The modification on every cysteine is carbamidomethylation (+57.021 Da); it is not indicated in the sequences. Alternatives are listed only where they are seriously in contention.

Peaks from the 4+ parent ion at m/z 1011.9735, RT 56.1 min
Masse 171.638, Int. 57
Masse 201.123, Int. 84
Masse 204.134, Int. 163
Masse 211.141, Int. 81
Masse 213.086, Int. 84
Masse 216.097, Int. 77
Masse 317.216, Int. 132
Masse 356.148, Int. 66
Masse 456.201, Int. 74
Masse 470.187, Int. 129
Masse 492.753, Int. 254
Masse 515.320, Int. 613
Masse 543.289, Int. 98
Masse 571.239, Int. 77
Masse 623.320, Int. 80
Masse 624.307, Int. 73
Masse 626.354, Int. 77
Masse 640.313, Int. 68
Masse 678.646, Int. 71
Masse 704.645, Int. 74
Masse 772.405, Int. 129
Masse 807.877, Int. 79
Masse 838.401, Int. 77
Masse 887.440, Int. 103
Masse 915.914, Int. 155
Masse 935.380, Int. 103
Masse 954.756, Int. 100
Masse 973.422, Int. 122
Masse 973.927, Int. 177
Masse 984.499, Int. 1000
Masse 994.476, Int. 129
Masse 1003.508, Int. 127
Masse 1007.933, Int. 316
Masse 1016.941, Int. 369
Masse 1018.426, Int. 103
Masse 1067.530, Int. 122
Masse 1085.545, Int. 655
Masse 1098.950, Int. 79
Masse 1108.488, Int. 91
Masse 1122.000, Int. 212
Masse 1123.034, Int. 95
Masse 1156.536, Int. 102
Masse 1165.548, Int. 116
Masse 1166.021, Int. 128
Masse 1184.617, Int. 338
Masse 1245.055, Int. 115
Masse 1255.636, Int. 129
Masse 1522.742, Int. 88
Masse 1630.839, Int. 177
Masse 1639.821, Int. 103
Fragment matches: 204.13: y2 +GK, 317.22: y3 +L, 515.32: y5 +PT, 772.41: y7 +EQ, 887.44: y8 +D, 984.50: y9 +P, 492.75: y9^2, 1085.55: y10 +T, 1184.62: y11 +V, 1255.64: y12 +A, 623.32: b5, 838.40: b7 +SQ, 807.88: b14^2, 915.91: b16^2 +SE, 973.42: b17^2 +D, 1016.94: b18^2 +S, 1122.00: b20^2 +PL, 1165.55: b21^2 +S, 201.12: y4-17^2, 626.35: y6-17, 1067.53: y10-18, 1007.93: b18-18^2, 1156.54: b21-18^2, 213.09: internal-PD, 216.10: internal-SQ, 470.19: internal-PDEQ, 973.93: b17^2 M+1
Plausible peptides:
1. KHEEVSQFKEEGDASEDSPLSSASSQAVTPDEQPTLGK 90%
Chemical formula: C169H266N46O69
Matched intensity: 73%
Bonds covered: 17 of 37
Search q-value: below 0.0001
Protein match: Ermin (ERMN, Q8TAM6)
Protein positions: 209-246
Organism: Homo sapiens
Precursor neutral mass: 4043.865 Da
Order not shown by the fragments: K1-V5, S6-Q7, F8-A14, S15-E16, P19-L20, S22-Q26, E32-Q33, P34-T35, G37-K38

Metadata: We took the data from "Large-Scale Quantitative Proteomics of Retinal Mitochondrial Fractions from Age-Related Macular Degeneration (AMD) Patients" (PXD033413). The sample material stems from Homo sapiens. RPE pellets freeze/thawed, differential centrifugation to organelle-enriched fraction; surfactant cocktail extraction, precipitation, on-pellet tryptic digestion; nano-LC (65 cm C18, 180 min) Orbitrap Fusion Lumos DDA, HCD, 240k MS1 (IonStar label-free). Experimental condition: material: retinal pigment epithelium, organelle-enriched fraction; clinical group: early AMD (Minnesota Grading System stage 2). Digestion was done with trypsin. The spectra were recorded on Orbitrap Fusion Lumos.